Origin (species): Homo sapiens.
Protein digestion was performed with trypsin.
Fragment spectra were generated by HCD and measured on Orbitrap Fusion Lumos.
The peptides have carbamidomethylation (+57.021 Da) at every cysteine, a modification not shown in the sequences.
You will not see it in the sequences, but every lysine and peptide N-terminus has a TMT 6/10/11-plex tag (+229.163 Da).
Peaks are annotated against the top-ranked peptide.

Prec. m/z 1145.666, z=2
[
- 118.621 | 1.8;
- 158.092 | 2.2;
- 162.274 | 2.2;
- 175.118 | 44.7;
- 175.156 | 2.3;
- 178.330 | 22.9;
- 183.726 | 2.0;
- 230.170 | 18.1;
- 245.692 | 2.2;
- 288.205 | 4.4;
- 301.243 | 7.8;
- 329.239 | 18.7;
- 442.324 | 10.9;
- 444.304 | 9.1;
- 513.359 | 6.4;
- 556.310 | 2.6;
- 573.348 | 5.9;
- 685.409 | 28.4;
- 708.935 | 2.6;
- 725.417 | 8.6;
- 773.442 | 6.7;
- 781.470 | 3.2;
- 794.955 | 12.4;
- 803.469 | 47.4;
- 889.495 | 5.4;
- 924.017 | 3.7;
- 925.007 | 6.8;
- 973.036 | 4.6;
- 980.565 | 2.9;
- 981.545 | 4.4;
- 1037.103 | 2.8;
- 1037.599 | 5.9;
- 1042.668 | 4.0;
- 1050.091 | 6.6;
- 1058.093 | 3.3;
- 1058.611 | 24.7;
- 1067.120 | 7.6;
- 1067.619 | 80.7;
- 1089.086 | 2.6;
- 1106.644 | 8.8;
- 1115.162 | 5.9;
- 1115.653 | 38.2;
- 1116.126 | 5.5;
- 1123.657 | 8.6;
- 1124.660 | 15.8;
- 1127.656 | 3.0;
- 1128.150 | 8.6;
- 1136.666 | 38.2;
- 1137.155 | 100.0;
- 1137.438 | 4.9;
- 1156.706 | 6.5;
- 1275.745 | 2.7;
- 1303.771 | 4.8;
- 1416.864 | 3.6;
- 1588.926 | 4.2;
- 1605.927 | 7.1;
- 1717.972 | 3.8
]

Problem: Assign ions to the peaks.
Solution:
175.118 → y1
444.304 → y3
573.348 → y4
1605.927 → y11
803.469 → y11^2
889.495 → y13^2
925.007 → y14^2
981.545 → y15^2
329.239 → b1
442.324 → b2
513.359 → b3
685.409 → b5
1042.668 → b6
1156.706 → b7
1303.771 → b8
1416.864 → b9
708.935 → b9^2
1588.926 → b11
1717.972 → b12
924.017 → b13^2
980.565 → b14^2
1058.611 → b15^2
158.092 → y1-NH3
794.955 → y11-NH3^2
973.036 → y15-NH3^2
1050.091 → b15-NH3^2
301.243 → a1
1136.666 → precursor-H2O^2
1137.155 → precursor-NH3^2
230.170 → whole tag

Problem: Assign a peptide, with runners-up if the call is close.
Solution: VLAGDKNFITAEELRR (very high)

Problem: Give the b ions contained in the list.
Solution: b1, b2, b3, b5, b6, b7, b8, b9, b11, b12, b13, b14 and b15.